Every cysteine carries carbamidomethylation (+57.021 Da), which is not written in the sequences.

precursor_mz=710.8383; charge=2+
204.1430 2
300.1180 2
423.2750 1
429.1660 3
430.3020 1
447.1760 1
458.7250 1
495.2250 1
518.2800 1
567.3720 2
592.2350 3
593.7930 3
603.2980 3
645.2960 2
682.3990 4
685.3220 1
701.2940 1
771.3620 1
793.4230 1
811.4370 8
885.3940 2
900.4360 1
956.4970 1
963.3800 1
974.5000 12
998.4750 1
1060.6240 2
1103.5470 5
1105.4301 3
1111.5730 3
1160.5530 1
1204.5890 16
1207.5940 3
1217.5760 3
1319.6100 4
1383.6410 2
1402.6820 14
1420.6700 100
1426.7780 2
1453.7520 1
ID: TDTEYEDHLIGK (prob. 0.99)
Modifications: none
Chemical formula: C61H93N15O24
Explained intensity: 76%
Cleavages seen: 8 of 11
What each peak is:
300.1180,b3-18
429.1660,b4-18
430.3020,y4
447.1760,b4
495.2250,int. EDHL
567.3720,y5
592.2350,b5-18
593.7930,y10-18(2+)
682.3990,y6
793.4230,y7-18
811.4370,y7
956.4970,y8-18
974.5000,y8
1103.5470,y9
1204.5890,y10
1319.6100,y11
1420.6700,p

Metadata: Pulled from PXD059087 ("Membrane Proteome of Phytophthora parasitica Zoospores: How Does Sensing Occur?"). This sample is of Phytophthora nicotianae origin. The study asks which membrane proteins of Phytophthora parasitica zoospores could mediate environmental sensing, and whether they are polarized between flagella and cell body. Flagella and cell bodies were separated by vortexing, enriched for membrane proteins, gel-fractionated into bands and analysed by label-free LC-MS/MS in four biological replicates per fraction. Conditions of this sample: material: zoospore flagella membrane fraction; time: zoospore stage; medium: V8 liquid medium, then 2% water agar for 7 days, zoospores released in water; extract: membrane-enriched (Mem-PER), SDS-PAGE gel band in-gel tryptic digest. The peptides result from digestion with trypsin. Mass spectrometer used: timsTOF Pro.